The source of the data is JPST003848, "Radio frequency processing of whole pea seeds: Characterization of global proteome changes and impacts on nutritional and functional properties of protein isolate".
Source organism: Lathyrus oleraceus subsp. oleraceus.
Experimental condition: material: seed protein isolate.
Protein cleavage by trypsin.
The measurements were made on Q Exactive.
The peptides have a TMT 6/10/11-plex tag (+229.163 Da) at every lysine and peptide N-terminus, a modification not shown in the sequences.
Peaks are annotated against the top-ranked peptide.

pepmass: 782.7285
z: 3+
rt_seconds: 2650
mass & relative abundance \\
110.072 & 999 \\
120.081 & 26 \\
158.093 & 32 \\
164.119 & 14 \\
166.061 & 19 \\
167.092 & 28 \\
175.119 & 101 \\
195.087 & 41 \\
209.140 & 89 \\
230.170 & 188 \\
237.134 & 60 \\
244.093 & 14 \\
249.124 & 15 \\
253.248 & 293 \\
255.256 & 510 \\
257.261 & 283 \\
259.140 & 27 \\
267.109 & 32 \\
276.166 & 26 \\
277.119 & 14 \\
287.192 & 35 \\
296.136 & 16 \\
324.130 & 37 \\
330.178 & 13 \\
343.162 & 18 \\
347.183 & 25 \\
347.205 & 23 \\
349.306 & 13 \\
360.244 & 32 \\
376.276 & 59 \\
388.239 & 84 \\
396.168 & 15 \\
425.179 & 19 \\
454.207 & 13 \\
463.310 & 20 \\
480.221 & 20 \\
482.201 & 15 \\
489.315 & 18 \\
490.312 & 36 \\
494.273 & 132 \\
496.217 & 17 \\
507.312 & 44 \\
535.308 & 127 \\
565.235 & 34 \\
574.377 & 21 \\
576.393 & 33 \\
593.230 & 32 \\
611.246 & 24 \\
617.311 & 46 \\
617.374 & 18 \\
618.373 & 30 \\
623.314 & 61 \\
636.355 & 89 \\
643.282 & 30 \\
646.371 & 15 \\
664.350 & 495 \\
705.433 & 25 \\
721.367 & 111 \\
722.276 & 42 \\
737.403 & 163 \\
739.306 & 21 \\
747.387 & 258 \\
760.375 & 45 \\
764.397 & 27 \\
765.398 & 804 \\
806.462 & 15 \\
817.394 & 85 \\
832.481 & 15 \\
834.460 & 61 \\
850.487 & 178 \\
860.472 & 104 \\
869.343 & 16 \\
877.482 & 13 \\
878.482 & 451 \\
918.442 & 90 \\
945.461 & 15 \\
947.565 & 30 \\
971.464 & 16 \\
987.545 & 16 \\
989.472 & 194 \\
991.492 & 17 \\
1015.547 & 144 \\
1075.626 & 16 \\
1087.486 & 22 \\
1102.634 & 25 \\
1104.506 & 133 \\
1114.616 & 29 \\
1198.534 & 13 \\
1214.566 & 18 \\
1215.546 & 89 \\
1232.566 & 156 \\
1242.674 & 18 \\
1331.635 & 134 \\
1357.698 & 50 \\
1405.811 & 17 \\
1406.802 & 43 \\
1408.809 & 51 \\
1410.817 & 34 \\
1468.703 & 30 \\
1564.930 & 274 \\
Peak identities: 110.07 is imm. H, 120.08 is imm. F, 158.09 is y1-NH3+, 167.09 is GH-CO internal, 175.12 is y1+, 195.09 is GH internal, 209.14 is HV-CO internal, 230.17 is whole tag, 237.13 is HV internal, 244.09 is QD internal, 249.12 is TF internal, 259.14 is y2-NH3+, 267.11 is HE internal, 276.17 is y2+, 277.12 is FE internal, 287.19 is b1+, 296.14 is TGH internal, 324.13 is GHE internal, 330.18 is y3-NH3+, 343.16 is VQD internal, 347.21 is y3+, 360.24 is a2+, 388.24 is b2+, 425.18 is TGHE internal, 480.22 is HVQD internal, 494.27 is y4+, 507.31 is a3+, 535.31 is b3+, 623.31 is y5+, 636.36 is a4+, 664.35 is b4+, 737.40 is a5+, 747.39 is b5-H2O+, 760.38 is y6+, 765.40 is b5+, 817.39 is y7+, 850.49 is a6+, 860.47 is b6-H2O+, 878.48 is b6+, 918.44 is y8+, 971.46 is y9-H2O+, 987.55 is a7+, 989.47 is y9+, 991.49 is b16-H2O++, 1015.55 is b7+, 1087.49 is y10-NH3+, 1104.51 is y10+, 1114.62 is b8+, 1214.57 is y11-H2O+, 1215.55 is y11-NH3+, 1232.57 is y11+, 1242.67 is b9+, 1331.64 is y12+, 1357.70 is b10+, 1468.70 is y13+
Top candidate: GTFETIHVQDATGHEFATR (99%)
Modifications: only the fixed ones; Formula: C100[13C]4H157N28[15N]O33; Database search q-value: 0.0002